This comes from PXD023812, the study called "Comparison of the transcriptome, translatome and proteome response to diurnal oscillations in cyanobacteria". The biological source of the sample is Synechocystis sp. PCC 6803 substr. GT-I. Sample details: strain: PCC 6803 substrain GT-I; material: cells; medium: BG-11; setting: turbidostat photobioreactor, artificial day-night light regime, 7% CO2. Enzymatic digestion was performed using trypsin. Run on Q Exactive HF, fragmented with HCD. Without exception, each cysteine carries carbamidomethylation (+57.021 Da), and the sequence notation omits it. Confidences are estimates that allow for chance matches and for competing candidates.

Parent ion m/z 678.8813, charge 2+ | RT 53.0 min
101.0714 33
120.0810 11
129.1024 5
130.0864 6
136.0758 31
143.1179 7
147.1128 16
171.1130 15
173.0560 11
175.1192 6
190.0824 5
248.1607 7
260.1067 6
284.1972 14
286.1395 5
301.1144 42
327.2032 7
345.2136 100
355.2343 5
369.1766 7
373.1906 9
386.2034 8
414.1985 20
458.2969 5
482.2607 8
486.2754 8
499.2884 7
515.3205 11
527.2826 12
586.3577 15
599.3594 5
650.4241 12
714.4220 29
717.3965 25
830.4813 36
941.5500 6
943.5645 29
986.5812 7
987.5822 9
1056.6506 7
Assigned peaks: y1 +K at 147.11, y2 +T at 248.16, y3 +P at 345.21, y4 +I at 458.30, y5 +G at 515.32, y6 +A at 586.36, y7 +M at 717.40, y8 +I at 830.48, y9 +L at 943.56, y10 +L at 1056.65, b2 +GD at 173.06, b3 +Q at 301.11, b4 +L at 414.20, b5 +L at 527.28, y1-H2O at 129.10, y1-NH3 at 130.09, y3-H2O at 327.20, a4 at 386.20, a5 at 499.29, int(GI-CO) at 143.12, int(GI) at 171.11, int(MAG) at 260.11, int(QLL) at 355.23, int(IMAG) at 373.19, Imm-Q at 101.07
Plausible peptides:
- GDQLLIMAGIPTK: 99%
Modified residues: none; Formula: C60H105N15O18S; Theoretical neutral mass: 1355.7483 Da; Error: -0.2 ppm; Cleavages seen: 11 of 12; Protein's organism: Synechocystis sp.; Observed mass: 1355.748 Da